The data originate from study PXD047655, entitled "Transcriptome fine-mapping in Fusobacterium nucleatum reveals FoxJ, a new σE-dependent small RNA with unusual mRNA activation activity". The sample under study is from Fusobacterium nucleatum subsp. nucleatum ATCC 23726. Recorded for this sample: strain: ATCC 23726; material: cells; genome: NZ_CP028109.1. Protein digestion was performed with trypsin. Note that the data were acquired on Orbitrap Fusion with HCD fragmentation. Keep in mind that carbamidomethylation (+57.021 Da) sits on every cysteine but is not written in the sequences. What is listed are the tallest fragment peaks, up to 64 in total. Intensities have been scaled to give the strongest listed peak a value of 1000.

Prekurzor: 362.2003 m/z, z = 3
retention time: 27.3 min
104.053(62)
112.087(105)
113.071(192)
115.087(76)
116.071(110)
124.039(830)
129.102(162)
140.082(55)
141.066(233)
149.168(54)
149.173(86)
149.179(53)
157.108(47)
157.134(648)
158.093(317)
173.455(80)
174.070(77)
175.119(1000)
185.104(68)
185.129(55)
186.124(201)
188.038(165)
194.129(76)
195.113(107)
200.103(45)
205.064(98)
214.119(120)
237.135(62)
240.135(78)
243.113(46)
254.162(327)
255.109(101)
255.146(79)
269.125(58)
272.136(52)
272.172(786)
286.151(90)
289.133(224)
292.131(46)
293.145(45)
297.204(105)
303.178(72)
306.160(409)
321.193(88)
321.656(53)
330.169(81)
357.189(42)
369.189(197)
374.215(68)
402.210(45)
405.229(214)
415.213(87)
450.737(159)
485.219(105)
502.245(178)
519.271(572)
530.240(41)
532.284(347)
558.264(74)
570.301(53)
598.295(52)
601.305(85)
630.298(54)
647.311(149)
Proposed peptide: ALPRN[Deamidated]GTAQR [0.99]
PTMs: deamidation on N5; Chemical formula: C44H77N17O15; Monoisotopic mass: 1083.5785 Da; Share of listed intensity explained: 32%; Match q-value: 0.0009; Species: Fusobacterium nucleatum; Residues whose order the peaks leave open: A1-L2, G6-T7
Annotation:
ion	m/z
immonium R-NH3	112.09
y_1-H2O	157.11
a_2	157.13
y_1-NH3	158.09
y_1	175.12
b_2	185.13
y_2-NH3	286.15
y_2	303.18
y_3-NH3	357.19
int. PRN[Deamidated]	369.19
y_3	374.22
y_7^2	402.21
y_8^2	450.74
y_5	532.28
int. PRN[Deamidated]GTA	598.30
y_6	647.31